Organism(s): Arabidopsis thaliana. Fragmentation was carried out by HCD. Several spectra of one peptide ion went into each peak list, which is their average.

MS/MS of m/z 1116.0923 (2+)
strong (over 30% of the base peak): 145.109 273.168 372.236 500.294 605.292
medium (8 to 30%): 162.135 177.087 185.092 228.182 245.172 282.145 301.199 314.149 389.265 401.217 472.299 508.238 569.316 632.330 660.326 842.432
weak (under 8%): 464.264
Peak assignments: whole tag (145.109); y2 (177.087); internal-PS (185.092); a1 (245.172); b1 (273.168); internal-PPS (282.145); b2 (372.236); a3 (472.299); b3 (500.294); y5 (508.238); y6 (605.292); a4 (632.330); b4 (660.326); b6-H2O (842.432)
Possible identities:
#1 [+144.1021]-QVQC[+57.0215]ISFIAYK[+144.1021]PPSFTG 0.90
Modifications: an iTRAQ 4-plex tag on the N-terminus, carbamidomethylation on C4 and an iTRAQ 4-plex tag on K11 | Elemental formula: C98[13C]6H159N23[15N]2O27S | Calculated monoisotopic mass: 2230.1700 Da | Intensity explained: 79% | Protein: Ribulose bisphosphate carboxylase small subunit 1A, chloroplastic (RBCS-1A, P10795) | Position in protein: 164-180 | Organism: Arabidopsis thaliana